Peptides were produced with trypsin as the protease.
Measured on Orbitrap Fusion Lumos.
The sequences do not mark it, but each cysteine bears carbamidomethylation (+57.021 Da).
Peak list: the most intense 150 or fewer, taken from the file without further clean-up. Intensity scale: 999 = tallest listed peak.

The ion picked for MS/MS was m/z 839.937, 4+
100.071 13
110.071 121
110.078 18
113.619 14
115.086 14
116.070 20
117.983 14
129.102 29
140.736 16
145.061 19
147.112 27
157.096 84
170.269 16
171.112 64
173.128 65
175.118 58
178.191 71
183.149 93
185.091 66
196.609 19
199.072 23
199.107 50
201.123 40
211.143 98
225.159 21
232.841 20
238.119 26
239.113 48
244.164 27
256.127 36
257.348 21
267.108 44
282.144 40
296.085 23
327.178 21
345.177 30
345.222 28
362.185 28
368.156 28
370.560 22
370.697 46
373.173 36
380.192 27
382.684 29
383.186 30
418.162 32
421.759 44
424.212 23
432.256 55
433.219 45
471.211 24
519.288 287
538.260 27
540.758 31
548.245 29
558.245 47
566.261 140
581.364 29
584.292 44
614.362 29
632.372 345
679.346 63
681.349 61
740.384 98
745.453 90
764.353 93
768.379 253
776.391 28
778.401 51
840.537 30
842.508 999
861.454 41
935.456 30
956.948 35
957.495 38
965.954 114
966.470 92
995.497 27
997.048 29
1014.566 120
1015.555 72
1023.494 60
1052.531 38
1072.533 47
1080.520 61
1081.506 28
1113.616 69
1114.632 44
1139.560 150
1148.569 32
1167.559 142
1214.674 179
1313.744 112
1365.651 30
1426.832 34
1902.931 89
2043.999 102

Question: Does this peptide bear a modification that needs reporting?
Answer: No.

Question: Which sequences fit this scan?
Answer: SPGCRPLPSAGSPTPTTHEIVTVGDPLLSSGLR
Est. probability: 0.99

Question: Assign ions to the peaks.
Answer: Imm-H = 110.071, internal GS = 145.061, a2 = 157.096, internal GL = 171.112, internal VT-CO = 173.128, y1 = 175.118, internal PL-CO = 183.149, b2 = 185.091, internal PT = 199.107, internal VT = 201.123, internal PL = 211.143, internal PSA-H2O = 238.119, internal TH = 239.113, internal PSA = 256.127, internal HE = 267.108, internal LSSG = 345.177, y3 = 345.222, internal THE = 368.156, internal TVGD = 373.173, internal HEI = 380.192, y8^2 = 421.759, b8-H2O^2 = 424.212, y4 = 432.256, b8^2 = 433.219, internal PGCR = 471.211, y5 = 519.288, b11^2 = 540.758, b5 = 558.245, b12^2 = 584.292, y6-H2O = 614.362, y6 = 632.372, internal PGCRPL = 681.349, a7 = 740.384, y7 = 745.453, b7 = 768.379, y8 = 842.508, b9-NH3 = 935.456, b19-H2O^2 = 956.948, b19^2 = 965.954, y10 = 1014.566, b10 = 1023.494, a11 = 1052.531, b11 = 1080.520, y11 = 1113.616, a12 = 1139.560, b12 = 1167.559, y12 = 1214.674, y13 = 1313.744, b14 = 1365.651, y14 = 1426.832, b20 = 2043.999

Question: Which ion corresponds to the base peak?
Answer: You are looking at y8 at m/z 842.508, which corresponds to the last 8 residues (PLLSSGLR), charge 1+.

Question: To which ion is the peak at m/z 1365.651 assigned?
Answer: The annotation at m/z 1365.651 is b14, which stands for the first 14 residues (SPGCRPLPSAGSPT), charge 1+.

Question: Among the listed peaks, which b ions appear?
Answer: b2, b5, b7, b8, b10, b11, b12, b14, b19 and b20.

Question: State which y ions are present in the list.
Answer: y1, y3, y4, y5, y6, y7, y8, y10, y11, y12, y13 and y14.